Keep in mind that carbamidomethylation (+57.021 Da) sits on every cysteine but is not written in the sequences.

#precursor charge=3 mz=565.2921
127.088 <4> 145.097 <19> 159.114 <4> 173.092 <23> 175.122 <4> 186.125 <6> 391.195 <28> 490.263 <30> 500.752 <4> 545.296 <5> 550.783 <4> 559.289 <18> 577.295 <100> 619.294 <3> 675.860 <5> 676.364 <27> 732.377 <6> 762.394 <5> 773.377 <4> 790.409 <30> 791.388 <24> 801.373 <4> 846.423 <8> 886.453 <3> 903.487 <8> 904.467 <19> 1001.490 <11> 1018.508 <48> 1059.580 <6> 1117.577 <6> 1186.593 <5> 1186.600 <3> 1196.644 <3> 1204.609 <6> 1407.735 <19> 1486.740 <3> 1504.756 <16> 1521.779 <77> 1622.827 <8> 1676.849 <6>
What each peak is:
* 175.12 = y1
* 391.20 = y3
* 490.26 = y4
* 577.30 = y5
* 676.36 = y6
* 790.41 = y7
* 903.49 = y8
* 1059.58 = y10
* 1196.64 = y11
* 675.86 = y13²⁺
* 1407.74 = y14
* 1521.78 = y15
* 1622.83 = y16
* 173.09 = b2
* 791.39 = b9
* 904.47 = b10
* 1018.51 = b11
* 1117.58 = b12
* 559.29 = b12²⁺
* 1204.61 = b13
* 1504.76 = y15-NH3
* 773.38 = b9-H2O
* 886.45 = b10-H2O
* 1001.49 = b11-NH3
* 500.75 = b11-H2O²⁺
* 550.78 = b12-NH3²⁺
* 1186.59 = b13-H2O
* 145.10 = a2
Assignment: ATNGGPHGVINVSVSER (0.99)
PTMs: none
Calculated monoisotopic mass: 1692.8543 Da
Error: +0.1 ppm
Bonds covered: 13 of 16
Precursor neutral mass: 1692.854 Da
Stretches of unproven order: G5-P6, G8-V9, S15-E16

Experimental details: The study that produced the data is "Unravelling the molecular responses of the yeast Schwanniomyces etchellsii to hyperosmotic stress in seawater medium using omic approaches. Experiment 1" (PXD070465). Enzyme used for proteolysis: trypsin. Mass spectrometer: TripleTOF 6600+.